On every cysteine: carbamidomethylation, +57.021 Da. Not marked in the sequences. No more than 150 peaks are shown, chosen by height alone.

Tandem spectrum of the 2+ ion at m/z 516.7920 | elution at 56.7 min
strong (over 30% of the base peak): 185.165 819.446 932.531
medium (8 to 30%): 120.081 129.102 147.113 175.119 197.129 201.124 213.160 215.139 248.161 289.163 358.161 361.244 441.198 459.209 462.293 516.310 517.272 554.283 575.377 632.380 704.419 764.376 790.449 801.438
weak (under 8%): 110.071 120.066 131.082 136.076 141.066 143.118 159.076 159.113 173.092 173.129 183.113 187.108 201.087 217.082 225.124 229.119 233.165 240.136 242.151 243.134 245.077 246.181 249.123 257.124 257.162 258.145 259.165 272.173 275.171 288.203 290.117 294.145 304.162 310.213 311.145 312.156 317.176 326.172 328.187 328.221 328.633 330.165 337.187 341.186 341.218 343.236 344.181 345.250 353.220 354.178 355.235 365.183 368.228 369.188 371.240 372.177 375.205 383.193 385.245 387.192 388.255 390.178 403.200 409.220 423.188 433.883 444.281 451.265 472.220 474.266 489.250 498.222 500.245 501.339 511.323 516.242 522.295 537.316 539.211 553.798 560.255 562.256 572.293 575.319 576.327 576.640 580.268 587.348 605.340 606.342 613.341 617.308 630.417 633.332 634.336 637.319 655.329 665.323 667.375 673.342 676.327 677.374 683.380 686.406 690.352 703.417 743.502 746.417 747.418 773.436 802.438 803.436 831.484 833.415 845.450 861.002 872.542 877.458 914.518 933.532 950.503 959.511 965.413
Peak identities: y1 +K 147.113, y2 +Q 275.171, y3 +L 388.255, y4 +I 501.339, y5 +M 632.380, y6 +A 703.417, y7 +S 790.449, b2 +EI 243.134, b3 +S 330.165, y1-H2O 129.102, y2-H2O 257.162, y2-NH3 258.145, b2-H2O 225.124, b3-H2O 312.156, b4-H2O 383.193, a2 215.139
Putative peptide: EISAMILQK
Reliability: probable
PTMs: none
Intensity explained: 16%
Bond coverage: 7 of 8
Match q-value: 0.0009
Precursor neutral mass: 1031.569 Da
Order not shown by the fragments: E1-I2

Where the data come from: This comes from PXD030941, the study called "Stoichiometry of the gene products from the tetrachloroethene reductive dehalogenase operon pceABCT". Digestion enzyme: trypsin. The experiment used Orbitrap Exploris 480 as its mass spectrometer.